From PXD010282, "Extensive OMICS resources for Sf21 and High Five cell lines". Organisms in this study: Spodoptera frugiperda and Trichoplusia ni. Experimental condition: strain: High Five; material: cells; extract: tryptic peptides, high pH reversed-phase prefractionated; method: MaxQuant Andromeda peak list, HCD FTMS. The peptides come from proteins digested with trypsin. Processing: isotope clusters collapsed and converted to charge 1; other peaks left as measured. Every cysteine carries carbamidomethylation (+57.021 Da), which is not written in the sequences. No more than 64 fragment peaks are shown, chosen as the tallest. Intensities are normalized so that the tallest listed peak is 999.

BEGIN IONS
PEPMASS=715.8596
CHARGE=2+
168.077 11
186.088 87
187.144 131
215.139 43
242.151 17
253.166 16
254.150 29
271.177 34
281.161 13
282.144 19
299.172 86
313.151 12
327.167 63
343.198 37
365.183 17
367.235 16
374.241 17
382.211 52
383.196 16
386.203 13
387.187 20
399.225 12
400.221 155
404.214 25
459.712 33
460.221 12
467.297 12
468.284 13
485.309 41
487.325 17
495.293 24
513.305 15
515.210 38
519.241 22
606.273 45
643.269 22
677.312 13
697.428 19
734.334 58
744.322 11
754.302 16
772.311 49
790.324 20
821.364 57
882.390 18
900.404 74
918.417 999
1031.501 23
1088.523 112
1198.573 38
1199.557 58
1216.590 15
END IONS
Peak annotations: 404.214 [y3], 519.241 [y4], 606.273 [y5], 677.312 [y6], 734.334 [y7], 821.364 [y8], 918.417 [y9], 459.712 [y9^2+], 1031.501 [y10], 1088.523 [y11], 1216.590 [y12], 215.139 [b2], 343.198 [b3], 400.221 [b4], 513.305 [b5], 386.203 [y3-H2O], 387.187 [y3-NH3], 900.404 [y9-H2O], 1198.573 [y12-H2O], 1199.557 [y12-NH3], 382.211 [b4-H2O], 383.196 [b4-NH3], 495.293 [b5-H2O], 187.144 [a2], 485.309 [a5], 186.088 [internal QG], 242.151 [internal IQ], 299.172 [internal IQG], 313.151 [internal PSGA], 515.210 [internal PSGASD]
ID: TIQGIPSGASDQEK
Conf.: 0.99
Next best: n/a
Molecular formula: C59H99N17O24
Bonds covered: 10 of 13
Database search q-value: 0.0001
Neutral mass: 1429.705 Da